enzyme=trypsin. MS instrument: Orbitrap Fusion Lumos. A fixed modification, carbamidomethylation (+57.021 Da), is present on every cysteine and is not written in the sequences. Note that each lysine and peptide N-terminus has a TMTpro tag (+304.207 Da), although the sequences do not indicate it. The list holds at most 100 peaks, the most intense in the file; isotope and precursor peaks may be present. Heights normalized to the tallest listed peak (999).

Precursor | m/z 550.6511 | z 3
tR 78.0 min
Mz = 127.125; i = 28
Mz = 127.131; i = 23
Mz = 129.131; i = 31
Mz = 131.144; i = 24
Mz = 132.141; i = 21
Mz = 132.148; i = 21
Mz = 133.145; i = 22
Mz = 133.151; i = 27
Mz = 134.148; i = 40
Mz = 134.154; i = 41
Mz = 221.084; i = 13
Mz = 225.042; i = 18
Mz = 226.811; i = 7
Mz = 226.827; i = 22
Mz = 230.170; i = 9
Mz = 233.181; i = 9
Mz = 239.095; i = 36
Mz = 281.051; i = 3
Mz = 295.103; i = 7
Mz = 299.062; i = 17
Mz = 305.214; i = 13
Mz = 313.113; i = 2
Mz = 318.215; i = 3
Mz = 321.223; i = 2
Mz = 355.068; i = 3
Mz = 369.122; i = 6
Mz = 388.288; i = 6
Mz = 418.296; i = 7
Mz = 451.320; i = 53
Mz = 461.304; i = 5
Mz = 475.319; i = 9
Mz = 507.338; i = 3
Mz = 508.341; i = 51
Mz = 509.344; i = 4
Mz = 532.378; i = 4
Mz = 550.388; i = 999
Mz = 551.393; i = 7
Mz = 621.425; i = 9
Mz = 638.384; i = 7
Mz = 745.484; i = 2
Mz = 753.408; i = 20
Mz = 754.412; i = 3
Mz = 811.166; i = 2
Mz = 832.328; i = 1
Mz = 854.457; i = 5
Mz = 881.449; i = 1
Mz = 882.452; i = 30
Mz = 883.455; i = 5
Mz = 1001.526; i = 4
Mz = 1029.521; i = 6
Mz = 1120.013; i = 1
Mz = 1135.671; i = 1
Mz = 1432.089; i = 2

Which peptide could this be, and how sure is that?
1) LGYDEFLGK (0.99)

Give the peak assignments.
451.320 → y1
508.341 → y2
621.425 → y3
418.296 → b1
475.319 → b2
638.384 → b3
753.408 → b4
882.452 → b5
1029.521 → b6
854.457 → a5
1001.526 → a6
305.214 → tag ion
127.125 → reporter
127.131 → reporter
129.131 → reporter
131.144 → reporter
132.141 → reporter
132.148 → reporter
133.145 → reporter
133.151 → reporter
134.148 → reporter
134.154 → reporter
509.344 → y2 isotope
754.412 → b4 isotope
883.455 → b5 isotope